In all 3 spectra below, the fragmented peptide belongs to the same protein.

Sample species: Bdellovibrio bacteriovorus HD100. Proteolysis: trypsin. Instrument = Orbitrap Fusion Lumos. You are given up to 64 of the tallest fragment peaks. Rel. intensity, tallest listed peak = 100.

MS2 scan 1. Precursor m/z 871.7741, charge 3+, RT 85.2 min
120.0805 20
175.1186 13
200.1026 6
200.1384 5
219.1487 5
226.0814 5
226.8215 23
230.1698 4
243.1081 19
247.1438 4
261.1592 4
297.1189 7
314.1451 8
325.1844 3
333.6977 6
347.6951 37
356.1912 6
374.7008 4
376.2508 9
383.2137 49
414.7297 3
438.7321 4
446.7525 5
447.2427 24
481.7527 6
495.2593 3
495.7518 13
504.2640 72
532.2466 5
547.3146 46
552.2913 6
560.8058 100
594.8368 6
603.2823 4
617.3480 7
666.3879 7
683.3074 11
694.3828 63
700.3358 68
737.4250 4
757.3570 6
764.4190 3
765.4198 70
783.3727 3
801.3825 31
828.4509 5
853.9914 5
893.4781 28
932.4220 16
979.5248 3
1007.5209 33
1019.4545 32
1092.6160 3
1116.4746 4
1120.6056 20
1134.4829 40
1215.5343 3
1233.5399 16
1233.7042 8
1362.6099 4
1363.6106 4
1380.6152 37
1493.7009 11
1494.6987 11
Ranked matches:
1) (tmtpro)-AGNFAQNLIFVDSMTPANQDR (0.99)
Peak annotations: immonium F at 120.0805; y1 at 175.1186; AQ internal at 200.1026; FV-CO internal at 219.1487; QN internal at 243.1081; FV internal at 247.1438; IF internal at 261.1592; AQN internal at 314.1451; QNL internal at 356.1912; b1 at 376.2508; y4 at 532.2466; b3 at 547.3146; y5 at 603.2823; a4 at 666.3879; y6-NH3 at 683.3074; b4 at 694.3828; y6 at 700.3358; a5 at 737.4250; b5 at 765.4198; y7-H2O at 783.3727; y7 at 801.3825; b6 at 893.4781; y8 at 932.4220; a7 at 979.5248; b7 at 1007.5209; y9 at 1019.4545; a8 at 1092.6160; y10-H2O at 1116.4746; b8 at 1120.6056; y10 at 1134.4829; y11-H2O at 1215.5343; y11 at 1233.5399; y12-H2O at 1362.6099; y12-H2O M+1 at 1363.6106; y12 at 1380.6152; y13 at 1493.7009; y13 M+1 at 1494.6987

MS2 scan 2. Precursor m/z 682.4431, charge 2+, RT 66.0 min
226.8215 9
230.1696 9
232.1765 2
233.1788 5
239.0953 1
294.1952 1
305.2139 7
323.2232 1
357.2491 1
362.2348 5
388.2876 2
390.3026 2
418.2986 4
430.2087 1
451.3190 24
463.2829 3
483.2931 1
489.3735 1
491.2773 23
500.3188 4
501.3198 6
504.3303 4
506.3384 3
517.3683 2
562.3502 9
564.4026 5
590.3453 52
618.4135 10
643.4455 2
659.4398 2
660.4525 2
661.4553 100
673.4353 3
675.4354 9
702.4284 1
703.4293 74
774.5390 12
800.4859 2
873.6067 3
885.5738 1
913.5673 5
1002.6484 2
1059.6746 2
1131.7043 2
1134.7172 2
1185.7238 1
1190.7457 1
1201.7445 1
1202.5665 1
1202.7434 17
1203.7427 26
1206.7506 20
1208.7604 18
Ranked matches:
1) (tmtpro)-GEVIPLK(tmtpro) (0.99)
Peak annotations: intact tag at 305.2139; b1 at 362.2348; y1 at 451.3190; a2 at 463.2829; b2 at 491.2773; a3 at 562.3502; y2 at 564.4026; b3 at 590.3453; y3-H2O at 643.4455; y3 at 661.4553; precursor-H2O^2 at 673.4353; a4 at 675.4354; b4 at 703.4293; y4 at 774.5390; b5 at 800.4859; y5 at 873.6067; a6 at 885.5738; b6 at 913.5673; y6 at 1002.6484

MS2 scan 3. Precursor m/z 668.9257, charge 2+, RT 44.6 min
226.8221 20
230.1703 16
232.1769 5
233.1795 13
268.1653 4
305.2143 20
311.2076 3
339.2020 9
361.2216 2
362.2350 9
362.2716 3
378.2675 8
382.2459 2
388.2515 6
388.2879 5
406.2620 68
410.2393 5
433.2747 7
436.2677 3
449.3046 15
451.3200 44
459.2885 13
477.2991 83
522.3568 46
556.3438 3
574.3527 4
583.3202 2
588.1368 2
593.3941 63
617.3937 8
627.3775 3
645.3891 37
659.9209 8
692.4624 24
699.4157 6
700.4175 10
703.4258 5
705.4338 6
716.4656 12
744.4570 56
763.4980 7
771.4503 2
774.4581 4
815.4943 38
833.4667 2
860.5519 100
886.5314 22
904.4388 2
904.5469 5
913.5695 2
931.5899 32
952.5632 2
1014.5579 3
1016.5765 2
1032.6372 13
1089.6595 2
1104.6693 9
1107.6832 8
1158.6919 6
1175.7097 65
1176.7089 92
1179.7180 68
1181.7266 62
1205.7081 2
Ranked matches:
1) (tmtpro)-TAPAVAAK(tmtpro) (0.99)
Peak annotations: PAV internal at 268.1653; intact tag at 305.2143; APAV internal at 339.2020; a1 at 378.2675; b1 at 406.2620; PAVAA internal at 410.2393; a2 at 449.3046; y1 at 451.3200; b2-H2O at 459.2885; b2 at 477.2991; y2 at 522.3568; b3-H2O at 556.3438; b3 at 574.3527; y3 at 593.3941; a4 at 617.3937; b4-H2O at 627.3775; b4 at 645.3891; precursor-H2O^2 at 659.9209; y4 at 692.4624; a5 at 716.4656; b5 at 744.4570; y5 at 763.4980; b6 at 815.4943; y6 at 860.5519; b7 at 886.5314; y7 at 931.5899

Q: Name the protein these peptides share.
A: Branched-chain amino acid transport system substrate-binding protein (livJ, Q6MGQ1).

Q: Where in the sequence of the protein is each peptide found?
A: TAPAVAAK (253-260), AGNFAQNLIFVDSMTPANQDR (447-467), GEVIPLK (547-553).

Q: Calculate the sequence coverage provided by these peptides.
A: 36 of 556 residues (6%).